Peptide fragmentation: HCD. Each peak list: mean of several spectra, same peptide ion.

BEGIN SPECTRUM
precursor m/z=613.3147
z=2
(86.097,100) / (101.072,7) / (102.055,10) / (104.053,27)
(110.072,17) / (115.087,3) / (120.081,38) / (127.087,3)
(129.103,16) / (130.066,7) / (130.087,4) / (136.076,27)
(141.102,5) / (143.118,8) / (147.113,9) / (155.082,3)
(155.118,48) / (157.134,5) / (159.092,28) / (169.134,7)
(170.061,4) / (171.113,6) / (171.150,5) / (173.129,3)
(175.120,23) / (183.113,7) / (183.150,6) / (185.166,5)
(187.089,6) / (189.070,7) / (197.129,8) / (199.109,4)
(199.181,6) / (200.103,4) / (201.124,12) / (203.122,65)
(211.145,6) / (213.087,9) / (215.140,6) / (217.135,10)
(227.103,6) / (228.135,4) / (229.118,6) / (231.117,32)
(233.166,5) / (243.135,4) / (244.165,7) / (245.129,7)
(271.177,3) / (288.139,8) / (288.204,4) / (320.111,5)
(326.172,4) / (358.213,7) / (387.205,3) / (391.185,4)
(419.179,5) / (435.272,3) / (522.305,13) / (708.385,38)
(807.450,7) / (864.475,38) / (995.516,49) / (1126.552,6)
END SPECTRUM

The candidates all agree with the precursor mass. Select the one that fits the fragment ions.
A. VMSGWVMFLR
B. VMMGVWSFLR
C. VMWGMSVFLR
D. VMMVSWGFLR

B

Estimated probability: 0.99
Peak assignments:
- 86.097: Imm-L/I
- 203.122: a2
- 995.516: y8
- 708.385: y5
- 864.475: y7
- 120.081: Imm-F
- 231.117: b2
- 159.092: Imm-W
- 104.053: Imm-M
- 175.120: y1
- 522.305: y4
- 288.139: internal-MGV
- 189.070: internal-MG
- 807.450: y6
- 1126.552: y9
- 419.179: b4
- 320.111: internal-MMG
- 288.204: y2
- 391.185: a4
- 435.272: y3
- 271.177: y2-NH3